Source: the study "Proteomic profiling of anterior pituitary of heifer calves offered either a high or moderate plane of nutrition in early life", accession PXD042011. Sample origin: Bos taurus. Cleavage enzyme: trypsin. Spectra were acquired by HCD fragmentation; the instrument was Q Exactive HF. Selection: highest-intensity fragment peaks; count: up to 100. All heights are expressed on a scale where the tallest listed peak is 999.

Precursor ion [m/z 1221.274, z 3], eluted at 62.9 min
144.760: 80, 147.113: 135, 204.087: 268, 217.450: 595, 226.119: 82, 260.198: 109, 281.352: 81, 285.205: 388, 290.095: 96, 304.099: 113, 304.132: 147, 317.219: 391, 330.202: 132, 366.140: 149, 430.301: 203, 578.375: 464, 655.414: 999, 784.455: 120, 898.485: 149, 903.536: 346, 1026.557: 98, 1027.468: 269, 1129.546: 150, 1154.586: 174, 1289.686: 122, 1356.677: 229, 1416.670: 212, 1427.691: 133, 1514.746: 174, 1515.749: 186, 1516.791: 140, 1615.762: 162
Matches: {"RKPPVPLDWAEVQSQGEETSASDQQNEPQLGLK": 0.99}
Mods: none; Calculated monoisotopic mass: 3660.8020 Da; Intensity explained: 63%; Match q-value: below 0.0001; Source protein: SUMO-activating enzyme subunit 2 (UBA2, A4FV12); Protein positions: 276-308; Species: Bos taurus; Observed mass: 3660.800 Da; Order not shown by the fragments: R1-K2, P3-V5, P6-D8, W9-E11, V12-E18, S22-Q24, P28-Q29
Fragment ions: 147.113 [y1], 226.119 [PQ internal], 260.198 [y2], 285.205 [b2], 317.219 [y3], 430.301 [y4], 578.375 [b5], 655.414 [y6], 784.455 [y7], 898.485 [y8], 903.536 [b8], 1026.557 [y9], 1289.686 [b11], 1356.677 [y12], 1427.691 [y13], 1514.746 [y14], 1515.749 [y14 isotope], 1615.762 [y15]